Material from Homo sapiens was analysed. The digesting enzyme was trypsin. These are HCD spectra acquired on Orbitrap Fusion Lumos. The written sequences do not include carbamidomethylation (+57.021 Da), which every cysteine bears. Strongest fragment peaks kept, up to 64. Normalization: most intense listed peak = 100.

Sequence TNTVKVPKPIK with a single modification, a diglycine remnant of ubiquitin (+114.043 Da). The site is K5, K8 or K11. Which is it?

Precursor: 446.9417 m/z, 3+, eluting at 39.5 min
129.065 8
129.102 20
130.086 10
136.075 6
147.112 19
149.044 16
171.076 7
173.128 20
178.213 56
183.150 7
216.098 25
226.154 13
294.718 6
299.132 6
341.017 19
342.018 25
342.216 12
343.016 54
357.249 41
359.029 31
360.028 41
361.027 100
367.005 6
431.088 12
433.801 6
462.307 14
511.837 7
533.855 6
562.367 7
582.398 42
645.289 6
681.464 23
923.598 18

A modification at K5 accounts for y5 at 582.398 and y6 at 681.464, whereas one at K8 does not. K5, not K11, is consistent with y3 at 357.249, y5 at 582.398 and y6 at 681.464. The modified residue is K5: TNTVK(gg)VPKPIK.

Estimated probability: 99%
Annotated peaks: y1 147.112; y3 357.249; y5 582.398; y6 681.464; y7 923.598; y7++ 462.307; y8++ 511.837; y9++ 562.367; b2 216.098; y1-H2O 129.102; y1-NH3 130.086; b3-H2O 299.132